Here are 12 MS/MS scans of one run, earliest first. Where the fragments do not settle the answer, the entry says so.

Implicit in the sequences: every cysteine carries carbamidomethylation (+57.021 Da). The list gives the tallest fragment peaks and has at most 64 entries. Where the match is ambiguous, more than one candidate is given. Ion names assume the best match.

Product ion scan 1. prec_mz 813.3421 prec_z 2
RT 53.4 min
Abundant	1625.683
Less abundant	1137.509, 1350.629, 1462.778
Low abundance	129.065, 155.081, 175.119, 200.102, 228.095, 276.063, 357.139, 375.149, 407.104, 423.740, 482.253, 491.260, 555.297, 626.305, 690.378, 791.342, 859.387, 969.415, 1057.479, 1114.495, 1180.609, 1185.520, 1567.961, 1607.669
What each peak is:
ion	m/z
y1+	175.12
y6+	690.38
y7++	423.74
y11+	1350.63
b2+	276.06
b3+	407.10
precursor+	1625.68
Putative peptide: CDMEDERVVSTER (strong)
Theoretical neutral mass: 1624.6821 Da
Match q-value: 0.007

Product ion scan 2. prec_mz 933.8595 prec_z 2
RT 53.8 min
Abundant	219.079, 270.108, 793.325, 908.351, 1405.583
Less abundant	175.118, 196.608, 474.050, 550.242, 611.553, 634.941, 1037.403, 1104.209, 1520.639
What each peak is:
ion	m/z
y1+	175.12
y5+	550.24
y8+	793.33
y9+	908.35
y10+	1037.40
y14+	1405.58
b2+	219.08
PGD internal	270.11
Putative peptide: M(+15.99)AEGGPGDVEDAGDCSGAR (strong)
Theoretical neutral mass: 1865.7156 Da
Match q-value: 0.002

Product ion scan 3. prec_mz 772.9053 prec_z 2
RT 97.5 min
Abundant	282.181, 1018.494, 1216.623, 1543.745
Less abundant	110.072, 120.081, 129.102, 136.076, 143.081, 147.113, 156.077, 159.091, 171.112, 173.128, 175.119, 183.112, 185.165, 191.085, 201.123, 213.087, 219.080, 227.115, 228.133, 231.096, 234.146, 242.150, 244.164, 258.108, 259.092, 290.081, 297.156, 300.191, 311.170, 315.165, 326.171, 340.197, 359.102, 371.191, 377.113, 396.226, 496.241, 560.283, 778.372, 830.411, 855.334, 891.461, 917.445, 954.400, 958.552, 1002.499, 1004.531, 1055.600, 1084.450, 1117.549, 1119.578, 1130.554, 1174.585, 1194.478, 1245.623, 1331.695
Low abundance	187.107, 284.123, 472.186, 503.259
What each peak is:
ion	m/z
y1+	147.11
y2+	244.16
b2+	290.08
b3+	377.11
y1-H2O+	129.10
b3-H2O+	359.10
b4-H2O+	472.19
Putative peptide: CESLVQEGLLATPK (strong)
Theoretical neutral mass: 1543.7916 Da
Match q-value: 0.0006
Probably co-isolated: EEAPDILCLQETK (2+), giving b2+ 259.09, y6+ 778.37, y7+ 891.46, y9+ 1119.58, y10+ 1216.62

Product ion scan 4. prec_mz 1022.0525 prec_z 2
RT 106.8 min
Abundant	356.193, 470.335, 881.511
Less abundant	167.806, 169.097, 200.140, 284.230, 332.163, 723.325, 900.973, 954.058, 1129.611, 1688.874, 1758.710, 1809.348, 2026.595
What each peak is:
ion	m/z
y4+	470.34
y8+	881.51
y10+	1129.61
b3+	356.19
a2+	200.14
PA internal	169.10
PAY internal	332.16
Putative peptide: NLQPAYQVTFPGQEPIIK (weak)

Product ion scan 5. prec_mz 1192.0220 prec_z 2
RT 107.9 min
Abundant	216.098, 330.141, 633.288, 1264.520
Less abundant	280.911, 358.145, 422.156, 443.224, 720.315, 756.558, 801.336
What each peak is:
ion	m/z
y5+	633.29
y6+	720.32
y11+	1264.52
b2+	216.10
b3+	330.14
b4+	443.22
PME internal	358.15
Putative peptide: TNNIAYEDVVGGEDWSPMEEK (strong)
Theoretical neutral mass: 2382.0322 Da
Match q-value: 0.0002

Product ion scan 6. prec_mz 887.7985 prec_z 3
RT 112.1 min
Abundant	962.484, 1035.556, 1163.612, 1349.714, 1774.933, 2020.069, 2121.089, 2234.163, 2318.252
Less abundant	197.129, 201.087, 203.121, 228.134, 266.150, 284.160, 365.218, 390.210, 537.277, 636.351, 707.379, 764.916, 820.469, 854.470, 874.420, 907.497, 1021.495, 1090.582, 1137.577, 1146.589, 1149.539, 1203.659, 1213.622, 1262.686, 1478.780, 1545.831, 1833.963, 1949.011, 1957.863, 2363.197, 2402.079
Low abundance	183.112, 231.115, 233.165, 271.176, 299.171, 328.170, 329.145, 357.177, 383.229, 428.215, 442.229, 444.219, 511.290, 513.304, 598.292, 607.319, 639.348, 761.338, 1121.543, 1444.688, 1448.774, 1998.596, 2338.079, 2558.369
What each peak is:
ion	m/z
y8+	962.48
y9+	1090.58
y10+	1203.66
y12+	1478.78
y15+	1833.96
y16+	1949.01
y17+	2020.07
y18+	2121.09
y19+	2234.16
y20+	2363.20
b3+	228.13
b4+	299.17
b5+	428.22
y9-NH3++	537.28
a4+	271.18
GAAE internal	329.15
Putative peptide: VGAAELTADQNLQFIKPFCQIAAR (strong)
Theoretical neutral mass: 2660.3745 Da
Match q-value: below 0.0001
Probably co-isolated: FRCPEALFQPSFLGM(+15.99)ESCGIHETTFNSIMK (4+), giving b6+ 761.34, b7+ 874.42, b8+ 1021.50, y21+ 2402.08

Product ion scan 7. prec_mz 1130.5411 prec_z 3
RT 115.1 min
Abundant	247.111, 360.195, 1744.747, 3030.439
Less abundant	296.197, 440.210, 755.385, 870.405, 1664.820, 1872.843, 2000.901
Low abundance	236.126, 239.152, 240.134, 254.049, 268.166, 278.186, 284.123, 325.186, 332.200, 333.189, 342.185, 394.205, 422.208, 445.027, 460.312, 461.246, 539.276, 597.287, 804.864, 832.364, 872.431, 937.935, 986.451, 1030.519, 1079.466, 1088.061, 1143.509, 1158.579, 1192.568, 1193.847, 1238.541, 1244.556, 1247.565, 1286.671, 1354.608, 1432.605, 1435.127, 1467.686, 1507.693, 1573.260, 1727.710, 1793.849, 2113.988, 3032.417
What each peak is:
ion	m/z
y3+	333.19
y4+	461.25
y6+	755.39
y7+	870.41
y10+	1143.51
y11+	1244.56
y13+	1432.61
y16+	1744.75
y17+	1872.84
y18+	2000.90
y19+	2113.99
y28+	3030.44
b2+	247.11
b3+	360.20
y16-NH3+	1727.71
b3-CH4SO+	296.20
b3-H2O+	342.19
b22-H2O++	1158.58
a3+	332.20
IPG internal	268.17
IPGG internal	325.19
PGGID internal	440.21
Putative peptide: M(+15.99)VIPGGIDVNTYLQKPSQGMTSADDFFQGTR (strong)
Theoretical neutral mass: 3388.6068 Da
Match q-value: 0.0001

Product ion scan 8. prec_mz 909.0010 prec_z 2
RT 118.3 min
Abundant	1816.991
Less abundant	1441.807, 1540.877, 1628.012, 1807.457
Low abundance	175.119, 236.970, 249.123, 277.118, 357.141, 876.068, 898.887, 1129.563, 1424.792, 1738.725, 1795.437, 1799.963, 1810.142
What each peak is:
ion	m/z
y1+	175.12
y14+	1441.81
y15+	1540.88
b2+	277.12
y14-NH3+	1424.79
a2+	249.12
precursor+	1816.99
PSGD internal	357.14
Putative peptide: FEVPSGDLAALLSSVRR (weak)

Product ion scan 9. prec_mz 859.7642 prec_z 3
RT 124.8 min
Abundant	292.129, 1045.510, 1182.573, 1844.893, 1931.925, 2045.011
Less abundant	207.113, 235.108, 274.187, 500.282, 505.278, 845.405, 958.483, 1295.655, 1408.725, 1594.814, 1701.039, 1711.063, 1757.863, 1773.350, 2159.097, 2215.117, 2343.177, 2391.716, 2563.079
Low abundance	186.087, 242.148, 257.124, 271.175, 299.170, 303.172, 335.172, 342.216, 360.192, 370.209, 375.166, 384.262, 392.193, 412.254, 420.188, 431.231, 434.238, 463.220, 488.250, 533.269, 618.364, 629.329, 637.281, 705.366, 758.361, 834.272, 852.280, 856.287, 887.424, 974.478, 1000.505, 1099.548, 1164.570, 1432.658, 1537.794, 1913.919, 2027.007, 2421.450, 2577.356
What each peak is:
ion	m/z
y2+	274.19
y4+	500.28
y5+	629.33
y6+	758.36
y7+	845.41
y8+	958.48
y9+	1045.51
y10+	1182.57
y11+	1295.66
y12+	1408.73
y13+	1537.79
y14+	1594.81
y15+	1757.86
y16+	1844.89
y17+	1931.93
y18+	2045.01
y20+	2215.12
y22+	2343.18
b2+	235.11
b3+	292.13
b5+	420.19
b6+	533.27
y10-H2O+	1164.57
y17-H2O+	1913.92
y18-H2O+	2027.01
y20-NH3++	1099.55
a2+	207.11
a5+	392.19
a6+	505.28
GAG internal	186.09
AGL internal	242.15
GAGL internal	299.17
YGEL internal	463.22
Putative peptide: AYGAGLLSSYGELLHSLSEEPEVR (very strong)
Theoretical neutral mass: 2576.2758 Da
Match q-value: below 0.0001

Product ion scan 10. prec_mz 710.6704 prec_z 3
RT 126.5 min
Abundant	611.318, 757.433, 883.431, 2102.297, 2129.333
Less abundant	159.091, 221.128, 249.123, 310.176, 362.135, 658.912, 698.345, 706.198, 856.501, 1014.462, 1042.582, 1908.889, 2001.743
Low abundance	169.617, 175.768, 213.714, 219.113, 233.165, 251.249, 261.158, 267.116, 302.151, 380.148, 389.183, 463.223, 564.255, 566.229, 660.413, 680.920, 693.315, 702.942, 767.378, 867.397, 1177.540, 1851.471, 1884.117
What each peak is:
ion	m/z
y2+	310.18
y5+	611.32
y6+	698.35
y8+	883.43
y9+	1014.46
y10+	1177.54
b2+	249.12
a2+	221.13
PGF internal	302.15
SPGF internal	389.18
Putative peptide: TFIFSDLEYMGQSPGFYK (strong)
Theoretical neutral mass: 2128.9816 Da
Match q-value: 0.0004
Probably co-isolated: DTYWVPISWVR (2+), giving b3+ 380.15, y6+ 757.43, y7+ 856.50, y8+ 1042.58

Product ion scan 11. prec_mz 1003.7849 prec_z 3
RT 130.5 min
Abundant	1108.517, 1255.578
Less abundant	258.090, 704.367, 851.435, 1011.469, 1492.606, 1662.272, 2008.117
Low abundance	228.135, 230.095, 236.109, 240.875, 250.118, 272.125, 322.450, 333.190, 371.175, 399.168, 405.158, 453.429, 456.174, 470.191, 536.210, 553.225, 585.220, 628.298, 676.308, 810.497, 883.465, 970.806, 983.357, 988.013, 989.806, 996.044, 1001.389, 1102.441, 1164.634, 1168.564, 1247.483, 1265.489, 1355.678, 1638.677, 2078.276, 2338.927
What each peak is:
ion	m/z
y3+	333.19
y7+	704.37
y8+	851.44
y9+	1011.47
y10+	1108.52
y11+	1255.58
y11++	628.30
b9+	1001.39
b10+	1102.44
b11+	1265.49
b13+	1492.61
b4-H2O+	399.17
b11-H2O+	1247.48
b14-NH3+	1638.68
IN internal	228.14
PC-CO internal	230.10
PC internal	258.09
GVD internal	272.13
FPC internal	405.16
DPDQ internal	456.17
Putative peptide: EMGVDPDQETYINYVFPCFGSVQSAR (strong)
Theoretical neutral mass: 3008.3321 Da
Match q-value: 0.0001

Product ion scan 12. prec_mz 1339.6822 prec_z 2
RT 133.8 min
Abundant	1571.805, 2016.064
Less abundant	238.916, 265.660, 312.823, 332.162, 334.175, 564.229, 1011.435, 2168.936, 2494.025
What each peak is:
ion	m/z
y15+	1571.81
y19+	2016.06
b3+	334.18
b5+	564.23
PFS internal	332.16
Putative peptide: YAVDDVPFSIPATSEVADLSNIINK (weak)

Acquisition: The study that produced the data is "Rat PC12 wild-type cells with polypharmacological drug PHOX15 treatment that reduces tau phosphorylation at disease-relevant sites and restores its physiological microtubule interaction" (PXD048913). Source organism: Rattus norvegicus. The study tests whether the 2-phenyloxazole compound PHOX15, which inhibits tau aggregation and the tau kinases GSK3β and Cdk5, changes protein levels and phosphorylation in neuronal cells. Neuronally differentiated rat PC12 cells were treated with PHOX15 or DMSO carrier and analysed by label-free proteomics and TiO2-enriched phosphoproteomics. The proteins were cleaved with trypsin. What were the spectra measured on? Q Exactive.